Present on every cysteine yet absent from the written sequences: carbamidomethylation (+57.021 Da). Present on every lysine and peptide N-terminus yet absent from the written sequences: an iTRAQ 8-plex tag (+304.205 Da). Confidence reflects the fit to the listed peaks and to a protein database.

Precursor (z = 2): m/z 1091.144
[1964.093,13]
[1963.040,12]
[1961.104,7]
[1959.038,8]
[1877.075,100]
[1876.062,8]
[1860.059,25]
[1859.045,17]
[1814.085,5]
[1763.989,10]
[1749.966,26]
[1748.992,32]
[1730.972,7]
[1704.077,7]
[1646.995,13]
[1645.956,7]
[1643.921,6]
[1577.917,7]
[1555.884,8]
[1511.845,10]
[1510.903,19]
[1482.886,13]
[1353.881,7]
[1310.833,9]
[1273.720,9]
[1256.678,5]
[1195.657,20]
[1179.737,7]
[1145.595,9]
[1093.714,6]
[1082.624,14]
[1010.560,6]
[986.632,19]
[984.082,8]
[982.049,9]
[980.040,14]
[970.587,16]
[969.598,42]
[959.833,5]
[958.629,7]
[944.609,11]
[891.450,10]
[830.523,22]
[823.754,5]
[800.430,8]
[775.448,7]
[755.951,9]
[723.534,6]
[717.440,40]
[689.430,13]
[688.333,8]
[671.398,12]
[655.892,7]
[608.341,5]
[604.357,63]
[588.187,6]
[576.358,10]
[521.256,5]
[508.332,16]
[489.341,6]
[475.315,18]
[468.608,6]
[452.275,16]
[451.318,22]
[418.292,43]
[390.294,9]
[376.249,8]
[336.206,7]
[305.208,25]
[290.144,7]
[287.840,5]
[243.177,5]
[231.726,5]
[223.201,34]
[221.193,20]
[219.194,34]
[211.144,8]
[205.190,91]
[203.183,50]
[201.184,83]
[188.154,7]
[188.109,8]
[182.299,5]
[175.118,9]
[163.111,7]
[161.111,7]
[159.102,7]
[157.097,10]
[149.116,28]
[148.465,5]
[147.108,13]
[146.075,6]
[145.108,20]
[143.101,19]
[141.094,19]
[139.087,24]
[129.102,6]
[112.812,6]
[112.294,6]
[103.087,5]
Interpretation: LGELLRPLNAEYGK, very strong, 99%
Modified residues: only the fixed ones
Formula: C85[13C]14H165N25[15N]2O27
Calculated monoisotopic mass: 2180.2779 Da
Share of listed intensity explained: 31%
Backbone bonds with an ion: 11 of 13
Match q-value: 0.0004
Taxon: Phaeodactylum tricornutum
Identified fragments: {"451.318": "y1", "508.332": "y2", "671.398": "y3", "800.430": "y4", "1195.657": "y8", "1577.917": "y11", "1763.989": "y13", "418.292": "b1", "475.315": "b2", "604.357": "b3", "717.440": "b4", "830.523": "b5", "986.632": "b6", "1310.833": "b9", "655.892": "b9++", "1510.903": "b11", "755.951": "b11++", "1730.972": "b13", "969.598": "b6-NH3", "1179.737": "b8-NH3", "390.294": "a1", "576.358": "a3", "958.629": "a6", "1482.886": "a11", "1082.624": "p-NH3++", "305.208": "intact tag"}

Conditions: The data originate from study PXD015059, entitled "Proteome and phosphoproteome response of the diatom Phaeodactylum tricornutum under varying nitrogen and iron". Sample source (organism): Phaeodactylum tricornutum. The protein sample was treated with trypsin for digestion. Recorded on LTQ Orbitrap Velos.